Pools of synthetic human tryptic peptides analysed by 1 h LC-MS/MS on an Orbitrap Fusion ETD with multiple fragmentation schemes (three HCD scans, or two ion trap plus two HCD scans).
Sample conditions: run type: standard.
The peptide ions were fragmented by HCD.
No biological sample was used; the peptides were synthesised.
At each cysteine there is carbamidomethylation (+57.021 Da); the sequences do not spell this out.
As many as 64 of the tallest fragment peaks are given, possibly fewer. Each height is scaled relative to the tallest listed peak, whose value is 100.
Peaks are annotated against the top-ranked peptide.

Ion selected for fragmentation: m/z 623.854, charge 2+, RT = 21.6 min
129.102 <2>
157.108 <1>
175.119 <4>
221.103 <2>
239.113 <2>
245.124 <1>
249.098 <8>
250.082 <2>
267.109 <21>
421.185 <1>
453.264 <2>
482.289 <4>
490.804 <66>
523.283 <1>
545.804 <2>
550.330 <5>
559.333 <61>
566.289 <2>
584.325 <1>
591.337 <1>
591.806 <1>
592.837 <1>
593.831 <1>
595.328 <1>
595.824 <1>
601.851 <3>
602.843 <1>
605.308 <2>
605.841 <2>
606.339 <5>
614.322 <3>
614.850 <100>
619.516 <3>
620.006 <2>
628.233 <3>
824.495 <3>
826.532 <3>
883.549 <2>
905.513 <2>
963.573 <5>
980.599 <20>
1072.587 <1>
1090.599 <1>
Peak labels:
| m/z | ion |
|---|---|
| 175.119 | y1 |
| 826.532 | y7 |
| 883.549 | y8 |
| 980.599 | y9 |
| 490.804 | y9++ |
| 559.333 | y10++ |
| 267.109 | b2 |
| 421.185 | b4 |
| 1072.587 | b10 |
| 157.108 | y1-H2O |
| 963.573 | y9-NH3 |
| 482.289 | y9-NH3++ |
| 550.330 | y10-H2O++ |
| 249.098 | b2-H2O |
| 239.113 | a2 |
| 614.850 | parent-H2O++ |
Possible sequences:
  EHPGPALLRTR: very high, 99%
Calculated mass: 1245.6942 Da
Intensity explained: 86%
Bond coverage: 5 of 10
Order taken from the database: P5-T10